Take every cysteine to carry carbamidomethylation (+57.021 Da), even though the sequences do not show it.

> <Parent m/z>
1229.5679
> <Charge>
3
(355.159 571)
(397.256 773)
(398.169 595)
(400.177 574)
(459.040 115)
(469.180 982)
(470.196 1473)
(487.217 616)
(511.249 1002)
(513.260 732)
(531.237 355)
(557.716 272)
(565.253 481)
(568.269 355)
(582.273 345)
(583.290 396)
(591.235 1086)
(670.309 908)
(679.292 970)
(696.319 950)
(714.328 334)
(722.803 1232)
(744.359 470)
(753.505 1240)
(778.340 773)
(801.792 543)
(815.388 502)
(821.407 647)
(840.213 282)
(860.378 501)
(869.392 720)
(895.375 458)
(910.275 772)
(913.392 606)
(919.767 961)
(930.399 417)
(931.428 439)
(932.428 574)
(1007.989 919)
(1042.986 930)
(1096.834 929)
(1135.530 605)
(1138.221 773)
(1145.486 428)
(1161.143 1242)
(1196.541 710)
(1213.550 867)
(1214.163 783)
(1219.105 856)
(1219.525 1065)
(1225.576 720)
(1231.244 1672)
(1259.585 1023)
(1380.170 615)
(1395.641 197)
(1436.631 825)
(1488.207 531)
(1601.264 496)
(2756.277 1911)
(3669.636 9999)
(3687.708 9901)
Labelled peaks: 1042.986: y20^2+, 1259.585: y25^2+, 1436.631: y29^2+, 1196.541: y36^3+, 400.177: b4, 487.217: b5, 714.328: b7, 815.388: b8, 930.399: b9, 470.196: b5-NH3, 582.273: b6-H2O, 696.319: b7-H2O, 913.392: b9-NH3
Matches:
1. VNDASINTDPAASTSASAVDVKPAASCAETGFDMSTK (prob. 0.60)
2. other (prob. 0.40)

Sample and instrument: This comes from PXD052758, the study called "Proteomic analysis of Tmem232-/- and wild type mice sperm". Derived from Mus musculus. Conditions of this sample: material: sperm from caudal epididymis; time: 8 weeks old; multiplexed genotypes: Tmem232 knockout and wild type. Digested with trypsin. For these measurements the instrument was timsTOF Pro. Fragment m/z values are singly charged equivalents where a charge could be assigned, and as recorded otherwise.